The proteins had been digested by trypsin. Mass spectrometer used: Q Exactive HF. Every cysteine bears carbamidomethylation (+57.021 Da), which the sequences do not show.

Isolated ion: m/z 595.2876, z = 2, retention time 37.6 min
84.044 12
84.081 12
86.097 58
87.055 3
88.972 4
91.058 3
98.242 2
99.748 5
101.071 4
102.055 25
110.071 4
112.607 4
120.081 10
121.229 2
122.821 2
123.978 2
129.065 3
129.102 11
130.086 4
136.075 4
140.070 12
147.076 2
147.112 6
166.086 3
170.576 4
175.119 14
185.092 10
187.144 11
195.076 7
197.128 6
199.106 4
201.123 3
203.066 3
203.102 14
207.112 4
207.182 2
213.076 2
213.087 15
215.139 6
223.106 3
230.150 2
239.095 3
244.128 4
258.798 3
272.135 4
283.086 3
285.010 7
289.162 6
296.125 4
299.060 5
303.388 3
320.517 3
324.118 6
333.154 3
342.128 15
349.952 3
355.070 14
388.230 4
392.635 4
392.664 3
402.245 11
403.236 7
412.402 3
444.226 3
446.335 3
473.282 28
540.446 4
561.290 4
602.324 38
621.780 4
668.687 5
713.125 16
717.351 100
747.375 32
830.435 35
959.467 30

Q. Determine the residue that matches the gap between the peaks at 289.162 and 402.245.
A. A difference of 113.083 is observed; it matches leucine or isoleucine (L/I), residue mass 113.084.

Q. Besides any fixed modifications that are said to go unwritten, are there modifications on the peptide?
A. No, nothing to report.

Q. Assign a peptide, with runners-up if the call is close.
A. ETEIDEAINR, 0.99

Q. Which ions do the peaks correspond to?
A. 84.04 E-H2O immonium; 86.10 L/I immonium; 87.06 N immonium; 102.06 a(1); 175.12 y(1); 203.10 a(2); 213.09 b(2)-H2O; 272.14 y(2)-NH3; 289.16 y(2); 342.13 b(3)-H2O; 402.25 y(3); 473.28 y(4); 602.32 y(5); 717.35 y(6); 830.44 y(7)

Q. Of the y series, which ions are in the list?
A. y1, y2, y3, y4, y5, y6 and y7.